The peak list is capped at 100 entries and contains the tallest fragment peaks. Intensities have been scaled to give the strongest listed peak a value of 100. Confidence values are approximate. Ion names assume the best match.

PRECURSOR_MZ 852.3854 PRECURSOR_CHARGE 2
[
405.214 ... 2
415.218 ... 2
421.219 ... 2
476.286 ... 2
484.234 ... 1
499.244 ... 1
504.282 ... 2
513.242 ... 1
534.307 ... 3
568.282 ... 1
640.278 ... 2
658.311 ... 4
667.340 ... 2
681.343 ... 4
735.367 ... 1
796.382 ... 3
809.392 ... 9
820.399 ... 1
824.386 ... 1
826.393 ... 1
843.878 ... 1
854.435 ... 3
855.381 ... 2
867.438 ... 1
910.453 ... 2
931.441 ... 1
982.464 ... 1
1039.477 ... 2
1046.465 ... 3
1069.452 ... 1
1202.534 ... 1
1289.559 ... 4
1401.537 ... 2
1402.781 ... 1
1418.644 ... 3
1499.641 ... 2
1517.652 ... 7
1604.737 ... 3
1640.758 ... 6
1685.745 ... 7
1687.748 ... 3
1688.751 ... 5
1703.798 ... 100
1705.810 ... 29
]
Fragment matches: 421.219 (y3 +VM(ox)R), 534.307 (y4 +L), 681.343 (y5 +M(ox)), 931.441 (y7 +SY), 1046.465 (y8 +D), 1289.559 (y10 +NE), 1517.652 (y12 +VE), 415.218 (b4), 658.311 (b6 +NE), 867.438 (y7-CH4SO), 982.464 (y8-CH4SO), 1499.641 (y12-H2O), 843.878 (p-NH3++)
Candidate: VSVENEDSYM(ox)LVM(ox)R
Confidence: 0.90
Molecular formula: C70H114N18O27S2
Calculated mass: 1702.7542 Da
Error: +1.2 ppm
Backbone bonds with an ion: 7 of 13
Neutral mass: 1702.756 Da
Order not fixed by the main ion series: V1-S2, V3-E4, N5-E6, S8-Y9, V12-R14

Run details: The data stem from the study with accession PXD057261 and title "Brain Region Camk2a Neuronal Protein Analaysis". The biological material was derived from Mus musculus. Conditions of this sample: extract: BONCAT-labelled protein enrichment (DBCO beads). The proteins had been digested by trypsin. The mass spectrometer used for acquisition was timsTOF Pro.